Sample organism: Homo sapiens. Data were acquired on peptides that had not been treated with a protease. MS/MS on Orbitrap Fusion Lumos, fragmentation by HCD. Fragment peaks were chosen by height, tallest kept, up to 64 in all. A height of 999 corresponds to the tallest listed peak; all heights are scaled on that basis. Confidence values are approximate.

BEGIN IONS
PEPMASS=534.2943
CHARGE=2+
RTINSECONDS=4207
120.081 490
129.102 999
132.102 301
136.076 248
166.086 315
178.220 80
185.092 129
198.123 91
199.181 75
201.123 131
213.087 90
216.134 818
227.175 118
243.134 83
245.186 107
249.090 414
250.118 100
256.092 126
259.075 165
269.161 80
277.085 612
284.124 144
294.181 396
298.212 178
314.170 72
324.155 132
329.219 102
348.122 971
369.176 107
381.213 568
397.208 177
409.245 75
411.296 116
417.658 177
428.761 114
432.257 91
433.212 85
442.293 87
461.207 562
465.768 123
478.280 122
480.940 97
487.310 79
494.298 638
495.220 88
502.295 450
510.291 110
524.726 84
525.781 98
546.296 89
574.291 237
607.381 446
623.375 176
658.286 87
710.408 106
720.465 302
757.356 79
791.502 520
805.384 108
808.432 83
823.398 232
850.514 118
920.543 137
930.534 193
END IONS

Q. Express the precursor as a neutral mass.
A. 1066.574 Da, i.e. (m/z − 1.00728) × 2.

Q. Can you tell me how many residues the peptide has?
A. Number of residues: 9.

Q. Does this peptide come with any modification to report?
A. Yep: oxidation on M1.

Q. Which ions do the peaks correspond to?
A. 166.086 y1 +F; 294.181 y2 +K; 381.213 y3 +S; 494.298 y4 +I; 607.381 y5 +I; 720.465 y6 +L; 791.502 y7 +A; 920.543 y8 +E; 277.085 b2 +M[+15.9949]E; 348.122 b3 +A; 461.207 b4 +L; 574.291 b5 +I; 213.087 b2-CH4SO; 259.075 b2-H2O; 284.124 b3-CH4SO; 397.208 b4-CH4SO; 510.291 b5-CH4SO; 623.375 b6-CH4SO; 710.408 b7-CH4SO; 249.090 a2; 433.212 a4; 546.296 a5; 502.295 parent-CH4SO++; 525.781 parent-NH3++; 198.123 int. SK-H2O; 199.181 int. LI-CO; 201.123 int. IS; 216.134 int. SK; 227.175 int. LI; 298.212 int. ALI; 314.170 int. EAL; 329.219 int. ISK; 411.296 int. ALII; 120.081 imm F

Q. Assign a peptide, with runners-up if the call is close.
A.
- M[+15.9949]EALIISKF (high)

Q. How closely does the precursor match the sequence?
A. The expected m/z is 534.2939, making the error +0.7 ppm.

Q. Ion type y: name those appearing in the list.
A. y1, y2, y3, y4, y5, y6, y7 and y8.